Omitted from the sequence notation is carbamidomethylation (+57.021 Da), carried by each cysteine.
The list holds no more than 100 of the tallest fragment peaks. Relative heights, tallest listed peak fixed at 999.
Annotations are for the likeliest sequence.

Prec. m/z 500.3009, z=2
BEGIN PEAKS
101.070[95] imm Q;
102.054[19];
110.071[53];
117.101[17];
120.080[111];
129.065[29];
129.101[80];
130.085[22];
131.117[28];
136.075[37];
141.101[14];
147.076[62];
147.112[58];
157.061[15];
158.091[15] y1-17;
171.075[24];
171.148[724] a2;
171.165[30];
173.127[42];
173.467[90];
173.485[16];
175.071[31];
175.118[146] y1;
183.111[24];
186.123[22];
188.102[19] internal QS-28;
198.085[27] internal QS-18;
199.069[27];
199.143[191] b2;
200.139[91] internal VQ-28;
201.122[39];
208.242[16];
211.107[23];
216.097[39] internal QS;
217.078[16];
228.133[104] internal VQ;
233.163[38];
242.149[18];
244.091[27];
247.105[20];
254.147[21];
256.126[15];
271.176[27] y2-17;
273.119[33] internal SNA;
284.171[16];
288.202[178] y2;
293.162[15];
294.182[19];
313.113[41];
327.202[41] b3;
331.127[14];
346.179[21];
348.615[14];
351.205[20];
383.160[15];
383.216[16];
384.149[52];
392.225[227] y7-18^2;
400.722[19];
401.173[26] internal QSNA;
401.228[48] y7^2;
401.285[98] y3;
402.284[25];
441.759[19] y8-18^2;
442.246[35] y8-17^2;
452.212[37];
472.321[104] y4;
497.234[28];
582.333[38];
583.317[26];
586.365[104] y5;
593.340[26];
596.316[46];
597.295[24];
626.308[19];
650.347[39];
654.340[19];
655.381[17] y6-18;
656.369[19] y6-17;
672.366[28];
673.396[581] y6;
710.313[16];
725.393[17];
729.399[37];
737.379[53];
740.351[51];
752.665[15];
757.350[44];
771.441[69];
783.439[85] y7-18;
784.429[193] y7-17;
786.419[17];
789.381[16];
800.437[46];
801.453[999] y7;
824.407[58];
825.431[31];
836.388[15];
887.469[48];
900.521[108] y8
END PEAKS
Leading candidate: VVQSNAILR (99%)
Mods: none | Backbone bonds with an ion: 8 of 8 | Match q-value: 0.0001 | From protein: glutathione transferase (ROHU_018501, A0A498LT46) | Residues the ladder does not order: none

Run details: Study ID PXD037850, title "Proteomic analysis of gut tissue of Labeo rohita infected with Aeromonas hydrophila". Source species: Labeo rohita. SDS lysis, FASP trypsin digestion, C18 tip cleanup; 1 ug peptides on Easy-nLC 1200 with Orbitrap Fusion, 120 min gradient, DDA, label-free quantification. Protease used: trypsin. Instrument used: Orbitrap Fusion. Fragmentation used: HCD.